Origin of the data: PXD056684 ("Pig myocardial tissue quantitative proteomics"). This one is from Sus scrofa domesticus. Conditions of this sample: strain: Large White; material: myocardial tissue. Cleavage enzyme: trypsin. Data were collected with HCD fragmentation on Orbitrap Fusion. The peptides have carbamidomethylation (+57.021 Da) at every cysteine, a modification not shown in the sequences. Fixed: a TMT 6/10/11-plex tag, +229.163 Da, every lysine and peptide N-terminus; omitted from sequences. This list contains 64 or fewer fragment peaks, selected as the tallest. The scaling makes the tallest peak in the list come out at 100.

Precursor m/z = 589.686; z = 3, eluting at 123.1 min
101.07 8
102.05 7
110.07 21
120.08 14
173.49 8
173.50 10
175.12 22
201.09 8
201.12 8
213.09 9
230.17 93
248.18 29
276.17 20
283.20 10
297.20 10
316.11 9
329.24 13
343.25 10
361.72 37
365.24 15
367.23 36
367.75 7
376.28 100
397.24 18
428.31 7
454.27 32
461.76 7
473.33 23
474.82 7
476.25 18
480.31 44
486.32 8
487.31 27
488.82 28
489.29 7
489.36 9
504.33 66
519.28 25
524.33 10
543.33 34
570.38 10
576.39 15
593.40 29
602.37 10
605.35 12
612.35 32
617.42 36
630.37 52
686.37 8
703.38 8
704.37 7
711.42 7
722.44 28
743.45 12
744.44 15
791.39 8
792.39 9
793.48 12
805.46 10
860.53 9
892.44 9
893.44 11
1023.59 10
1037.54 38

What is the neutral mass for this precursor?
By the relation M = (m/z − 1.00728) × 3, M is 1766.036 Da.

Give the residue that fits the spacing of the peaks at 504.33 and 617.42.
The observed gap, 113.09, agrees with the residue mass of leucine or isoleucine (L/I), 113.08.

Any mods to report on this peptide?
No modifications to list.

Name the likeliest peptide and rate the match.
HLLEAEDLLQK
P(correct): 99%

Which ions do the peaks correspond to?
imm. Q (101.07), imm. E (102.05), imm. H (110.07), internal-EA (201.09), intact tag (230.17), b3++ (297.20), internal-AED (316.11), b4++ (361.72), b1 (367.23), y1 (376.28), b5++ (397.24), b6++ (461.76), b2 (480.31), y2-H2O (486.32), y2-NH3 (487.31), y2 (504.33), b7++ (519.28), b3 (593.40), y3 (617.42), b4 (722.44), b5 (793.48), b7 (1037.54)
Looks chimeric with: VVDSLQTSLDAETR (3+, m/z 588.32): y1 (175.12), y2 (276.17), b2 (428.31), y4 (476.25), b3 (543.33), b4 (630.37), b5 (743.45), y7 (791.39), y8 (892.44)